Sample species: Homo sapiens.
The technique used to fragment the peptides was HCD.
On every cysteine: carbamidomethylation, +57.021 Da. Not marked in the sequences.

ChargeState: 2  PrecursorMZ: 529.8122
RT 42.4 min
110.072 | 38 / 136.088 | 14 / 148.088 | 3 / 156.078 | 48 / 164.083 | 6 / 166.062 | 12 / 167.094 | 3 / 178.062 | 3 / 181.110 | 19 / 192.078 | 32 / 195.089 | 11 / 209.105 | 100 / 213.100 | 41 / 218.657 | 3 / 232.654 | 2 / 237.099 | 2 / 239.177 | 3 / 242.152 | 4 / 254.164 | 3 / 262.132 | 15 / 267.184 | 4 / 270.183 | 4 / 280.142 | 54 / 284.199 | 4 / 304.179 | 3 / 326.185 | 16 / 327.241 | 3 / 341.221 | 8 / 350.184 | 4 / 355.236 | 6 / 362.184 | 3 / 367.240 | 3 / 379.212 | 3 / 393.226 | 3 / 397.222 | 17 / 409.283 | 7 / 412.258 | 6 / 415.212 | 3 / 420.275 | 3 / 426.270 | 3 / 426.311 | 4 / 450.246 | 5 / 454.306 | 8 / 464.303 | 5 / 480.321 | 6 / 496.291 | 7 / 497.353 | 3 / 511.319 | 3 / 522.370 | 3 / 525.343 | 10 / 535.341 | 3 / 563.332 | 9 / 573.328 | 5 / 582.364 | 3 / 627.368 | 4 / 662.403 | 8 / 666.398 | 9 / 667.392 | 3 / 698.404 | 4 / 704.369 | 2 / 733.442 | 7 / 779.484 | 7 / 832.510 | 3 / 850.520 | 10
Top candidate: AHALGLVALGH (99%)
Formula: C48H79N15O12
Monoisotopic mass: 1057.6033 Da
Mass error: +6.2 ppm
Protein: Neuronal PAS domain-containing protein 1 (NPAS1, Q99742)
Species: Homo sapiens
Observed mass: 1057.610 Da
Order not shown by the fragments: A1-H2
Fragment assignments: 156.078 [y1 +H] | 213.100 [y2 +G] | 326.185 [y3 +L] | 397.222 [y4 +A] | 496.291 [y5 +V] | 666.398 [y7 +GL] | 779.484 [y8 +L] | 850.520 [y9 +A] | 209.105 [b2 +AH] | 280.142 [b3 +A] | 393.226 [b4 +L] | 450.246 [b5 +G] | 563.332 [b6 +L] | 662.403 [b7 +V] | 733.442 [b8 +A] | 195.089 [y2-18] | 379.212 [y4-18] | 262.132 [b3-18] | 181.110 [a2] | 535.341 [a6] | 242.152 [ALG internal] | 270.183 [GLV internal] | 284.199 [LGL internal] | 341.221 [GLVA internal] | 355.236 [ALGL internal] | 110.072 [imm(H)]